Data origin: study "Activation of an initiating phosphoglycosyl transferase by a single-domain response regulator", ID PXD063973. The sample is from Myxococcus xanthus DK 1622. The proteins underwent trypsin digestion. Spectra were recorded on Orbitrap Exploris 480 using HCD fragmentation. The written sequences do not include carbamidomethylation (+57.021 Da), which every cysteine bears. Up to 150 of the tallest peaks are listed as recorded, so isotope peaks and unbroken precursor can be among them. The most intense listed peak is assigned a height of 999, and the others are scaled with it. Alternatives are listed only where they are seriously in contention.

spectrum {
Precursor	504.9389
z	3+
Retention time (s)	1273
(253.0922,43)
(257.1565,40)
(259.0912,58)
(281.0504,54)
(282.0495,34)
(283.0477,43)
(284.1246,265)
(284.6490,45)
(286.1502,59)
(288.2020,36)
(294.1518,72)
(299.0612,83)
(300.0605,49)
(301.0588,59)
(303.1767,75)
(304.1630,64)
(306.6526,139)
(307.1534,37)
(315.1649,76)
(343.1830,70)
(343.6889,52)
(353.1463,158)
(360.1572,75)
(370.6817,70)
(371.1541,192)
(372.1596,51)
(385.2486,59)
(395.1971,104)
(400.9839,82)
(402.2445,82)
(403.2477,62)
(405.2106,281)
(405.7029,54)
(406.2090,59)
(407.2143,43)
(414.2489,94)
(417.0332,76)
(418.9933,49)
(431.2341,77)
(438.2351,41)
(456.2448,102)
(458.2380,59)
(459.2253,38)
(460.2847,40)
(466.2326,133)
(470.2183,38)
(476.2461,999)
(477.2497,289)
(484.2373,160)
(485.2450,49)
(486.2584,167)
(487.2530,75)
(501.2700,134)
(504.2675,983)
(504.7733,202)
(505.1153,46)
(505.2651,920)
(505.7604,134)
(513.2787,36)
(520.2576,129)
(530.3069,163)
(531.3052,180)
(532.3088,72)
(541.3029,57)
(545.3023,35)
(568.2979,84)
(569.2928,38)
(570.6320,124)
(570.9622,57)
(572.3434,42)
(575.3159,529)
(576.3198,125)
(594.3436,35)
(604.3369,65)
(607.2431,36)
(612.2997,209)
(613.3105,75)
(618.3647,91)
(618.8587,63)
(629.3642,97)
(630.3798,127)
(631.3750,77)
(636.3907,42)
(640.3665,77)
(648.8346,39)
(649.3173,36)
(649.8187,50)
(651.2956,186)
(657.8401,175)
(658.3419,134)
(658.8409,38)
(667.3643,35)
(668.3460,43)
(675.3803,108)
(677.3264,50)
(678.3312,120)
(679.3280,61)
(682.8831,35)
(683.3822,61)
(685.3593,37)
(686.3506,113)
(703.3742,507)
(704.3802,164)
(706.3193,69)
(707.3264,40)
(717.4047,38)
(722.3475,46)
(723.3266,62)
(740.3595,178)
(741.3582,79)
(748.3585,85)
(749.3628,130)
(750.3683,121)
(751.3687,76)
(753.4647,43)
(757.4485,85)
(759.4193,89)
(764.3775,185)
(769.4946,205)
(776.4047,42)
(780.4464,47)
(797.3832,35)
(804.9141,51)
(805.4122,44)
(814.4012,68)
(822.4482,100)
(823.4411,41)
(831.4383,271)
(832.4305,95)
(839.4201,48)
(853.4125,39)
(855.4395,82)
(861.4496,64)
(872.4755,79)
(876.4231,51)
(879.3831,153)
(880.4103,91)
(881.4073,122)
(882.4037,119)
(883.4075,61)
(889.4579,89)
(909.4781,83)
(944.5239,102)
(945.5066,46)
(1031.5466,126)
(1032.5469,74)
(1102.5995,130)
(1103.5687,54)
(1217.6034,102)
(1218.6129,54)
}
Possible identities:
  VVPDASLQQVATER (confidence 99%)
Mods: none
Elemental formula: C64H109N19O23
Monoisotopic mass: 1511.7944 Da
Mass error: +0.3 ppm
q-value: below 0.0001
Source protein: Enoyl-CoA hydratase/isomerase family protein (MXAN_7157, Q1CWF3)
Taxon: Myxococcus xanthus
Measured neutral mass: 1511.795 Da
Interpreted peaks: 304.1630 is y2, 405.2106 is y3, 476.2461 is y4, 575.3159 is y5, 703.3742 is y6, 831.4383 is y7, 944.5239 is y8, 1031.5466 is y9, 1102.5995 is y10, 1217.6034 is y11, 657.8401 is y12^2+, 569.2928 is b6, 286.1502 is y2-18, 458.2380 is y4-18, 459.2253 is y4-17, 685.3593 is y6-18, 686.3506 is y6-17, 343.1830 is y6-18^2+, 814.4012 is y7-17, 648.8346 is y12-18^2+, 649.3173 is y12-17^2+, 541.3029 is a6, 284.1246 is internal PDA, 612.2997 is internal PDASLQ, 477.2497 is y4 M+1, 576.3198 is y5 M+1, 649.8187 is y12-17^2+ M+1, 658.3419 is y12^2+ M+1, 658.8409 is y12^2+ M+2, 704.3802 is y6 M+1, 1032.5469 is y9 M+1, 1218.6129 is y11 M+1